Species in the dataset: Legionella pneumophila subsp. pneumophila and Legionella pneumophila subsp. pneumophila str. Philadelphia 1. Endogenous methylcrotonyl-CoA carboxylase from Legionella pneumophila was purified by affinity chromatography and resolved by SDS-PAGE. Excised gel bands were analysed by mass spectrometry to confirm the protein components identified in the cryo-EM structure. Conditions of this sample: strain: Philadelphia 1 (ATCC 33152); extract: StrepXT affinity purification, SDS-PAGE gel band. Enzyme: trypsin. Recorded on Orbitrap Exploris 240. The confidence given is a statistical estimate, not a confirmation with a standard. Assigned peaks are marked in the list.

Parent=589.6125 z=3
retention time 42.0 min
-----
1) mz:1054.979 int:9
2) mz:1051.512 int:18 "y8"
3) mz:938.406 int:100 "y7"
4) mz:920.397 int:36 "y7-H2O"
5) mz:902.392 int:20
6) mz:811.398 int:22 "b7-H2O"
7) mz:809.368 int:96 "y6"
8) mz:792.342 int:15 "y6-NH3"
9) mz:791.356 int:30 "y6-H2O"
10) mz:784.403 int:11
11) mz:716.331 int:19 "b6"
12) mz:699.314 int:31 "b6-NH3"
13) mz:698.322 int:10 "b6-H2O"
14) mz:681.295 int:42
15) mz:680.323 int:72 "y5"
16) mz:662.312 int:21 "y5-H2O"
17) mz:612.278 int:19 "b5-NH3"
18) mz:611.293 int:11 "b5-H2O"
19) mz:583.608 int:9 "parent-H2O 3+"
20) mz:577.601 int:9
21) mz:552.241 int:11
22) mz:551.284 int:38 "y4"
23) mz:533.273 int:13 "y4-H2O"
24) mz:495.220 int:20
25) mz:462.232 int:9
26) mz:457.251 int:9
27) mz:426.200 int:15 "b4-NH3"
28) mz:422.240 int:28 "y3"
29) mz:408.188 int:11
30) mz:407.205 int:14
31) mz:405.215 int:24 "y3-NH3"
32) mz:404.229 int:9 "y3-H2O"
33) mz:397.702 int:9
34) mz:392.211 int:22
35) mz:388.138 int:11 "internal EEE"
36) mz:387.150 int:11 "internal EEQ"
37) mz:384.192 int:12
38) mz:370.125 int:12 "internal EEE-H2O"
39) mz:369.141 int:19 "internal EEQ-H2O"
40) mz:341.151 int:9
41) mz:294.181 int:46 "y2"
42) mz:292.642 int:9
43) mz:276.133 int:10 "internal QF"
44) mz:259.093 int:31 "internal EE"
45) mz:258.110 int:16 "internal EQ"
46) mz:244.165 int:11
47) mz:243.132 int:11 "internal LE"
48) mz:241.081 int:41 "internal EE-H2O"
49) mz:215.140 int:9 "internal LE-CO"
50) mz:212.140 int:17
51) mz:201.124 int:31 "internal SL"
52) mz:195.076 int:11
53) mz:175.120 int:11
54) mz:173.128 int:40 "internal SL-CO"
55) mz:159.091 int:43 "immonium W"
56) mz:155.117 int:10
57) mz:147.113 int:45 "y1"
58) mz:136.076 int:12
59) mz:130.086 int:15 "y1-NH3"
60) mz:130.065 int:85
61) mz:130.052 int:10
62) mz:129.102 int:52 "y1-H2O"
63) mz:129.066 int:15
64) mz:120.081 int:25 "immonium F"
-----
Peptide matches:
1. QGKEWSLEEEEQFK	very high
Molecular formula: C78H115N19O28
Calculated monoisotopic mass: 1765.8159 Da
Share of listed intensity explained: 73%
Backbone bonds with an ion: 8 of 13
Source protein: Propionyl CoA carboxylase beta subunit (lpg1827, Q5ZUH1)
Species: Legionella pneumophila